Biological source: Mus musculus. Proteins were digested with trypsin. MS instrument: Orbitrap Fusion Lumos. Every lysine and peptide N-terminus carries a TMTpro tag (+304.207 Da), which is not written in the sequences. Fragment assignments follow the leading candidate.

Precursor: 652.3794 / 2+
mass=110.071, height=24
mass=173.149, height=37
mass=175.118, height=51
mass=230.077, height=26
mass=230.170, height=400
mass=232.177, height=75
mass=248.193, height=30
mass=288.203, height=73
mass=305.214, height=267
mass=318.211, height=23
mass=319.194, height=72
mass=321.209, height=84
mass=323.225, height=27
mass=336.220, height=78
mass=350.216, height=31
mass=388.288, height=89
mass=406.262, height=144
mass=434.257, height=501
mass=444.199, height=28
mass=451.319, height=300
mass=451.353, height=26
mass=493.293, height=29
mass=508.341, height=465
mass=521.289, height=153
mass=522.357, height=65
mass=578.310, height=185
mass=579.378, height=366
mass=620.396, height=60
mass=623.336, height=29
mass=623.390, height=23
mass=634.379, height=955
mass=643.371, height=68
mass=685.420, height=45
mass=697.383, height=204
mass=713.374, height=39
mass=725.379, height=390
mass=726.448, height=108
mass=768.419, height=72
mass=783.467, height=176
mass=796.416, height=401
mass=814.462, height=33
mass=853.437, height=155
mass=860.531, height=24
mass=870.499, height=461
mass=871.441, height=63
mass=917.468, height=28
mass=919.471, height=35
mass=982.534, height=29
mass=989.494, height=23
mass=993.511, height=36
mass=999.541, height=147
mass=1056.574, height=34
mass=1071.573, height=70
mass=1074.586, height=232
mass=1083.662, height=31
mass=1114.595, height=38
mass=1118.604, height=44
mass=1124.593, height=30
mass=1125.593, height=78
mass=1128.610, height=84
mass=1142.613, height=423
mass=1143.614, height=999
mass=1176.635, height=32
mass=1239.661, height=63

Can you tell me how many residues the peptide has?
A total of 7 residues.

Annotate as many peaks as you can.
mz,ion
434.257,b1
508.341,y2
870.499,y6
796.416,b5
725.379,b4
579.378,y3
451.319,y1
305.214,tag ion
697.383,a4
578.310,b3
783.467,y5
853.437,b6
521.289,b2
406.262,a1
726.448,y4
768.419,a5
643.371,p-H2O++
493.293,a2

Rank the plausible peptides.
ESGFAGK
Conf.: 99%